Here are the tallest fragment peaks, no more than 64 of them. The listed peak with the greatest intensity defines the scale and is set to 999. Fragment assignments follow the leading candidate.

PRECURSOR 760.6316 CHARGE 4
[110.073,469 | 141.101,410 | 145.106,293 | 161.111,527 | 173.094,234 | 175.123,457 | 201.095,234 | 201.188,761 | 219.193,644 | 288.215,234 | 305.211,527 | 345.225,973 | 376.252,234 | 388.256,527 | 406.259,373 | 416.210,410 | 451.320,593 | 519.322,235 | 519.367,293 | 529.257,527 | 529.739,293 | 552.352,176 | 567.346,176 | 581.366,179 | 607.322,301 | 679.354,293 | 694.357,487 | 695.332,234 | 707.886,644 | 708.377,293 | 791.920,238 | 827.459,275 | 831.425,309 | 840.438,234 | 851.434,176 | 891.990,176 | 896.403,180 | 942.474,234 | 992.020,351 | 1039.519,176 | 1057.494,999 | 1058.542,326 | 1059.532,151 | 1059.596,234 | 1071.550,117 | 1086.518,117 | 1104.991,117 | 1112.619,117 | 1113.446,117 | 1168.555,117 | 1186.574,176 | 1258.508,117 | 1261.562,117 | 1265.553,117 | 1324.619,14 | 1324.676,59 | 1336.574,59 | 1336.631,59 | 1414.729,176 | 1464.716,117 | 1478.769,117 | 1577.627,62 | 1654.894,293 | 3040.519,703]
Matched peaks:
- immonium H, 110.073
- tag ion, 305.211
- y3, 345.225
- b1, 406.259
- y7(2+), 416.210
- y9(2+), 529.257
- y5, 607.322
- y6, 694.357
- b11(2+), 707.886
- b13(2+), 791.920
- b14(2+), 827.459
- y7, 831.425
- b17(2+), 992.020
- y9, 1057.494
- b8-NH3, 1112.619
- y10-H2O, 1168.555
Assignment: [iTRAQ8plex]-TLPNGRDALDGPAAEAEPEHSFDGLR, highly likely, 90%
Modifications: an iTRAQ 8-plex tag on the N-terminus
Formula: C123[13C]7H203N38[15N]O45
Precursor error: -0.9 ppm
Protein match: Plectin (PLEC, Q15149)
Residues the ladder does not order: L2-G11, P12-A13, E15-E17, P18-E19, F22-D23, G24-R26

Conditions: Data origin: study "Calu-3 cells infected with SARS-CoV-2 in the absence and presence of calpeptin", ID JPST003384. The biological source of the sample is Homo sapiens. Recorded for this sample: strain: Calu-3; material: cells. Protease: trypsin. Spectra from TripleTOF 5600.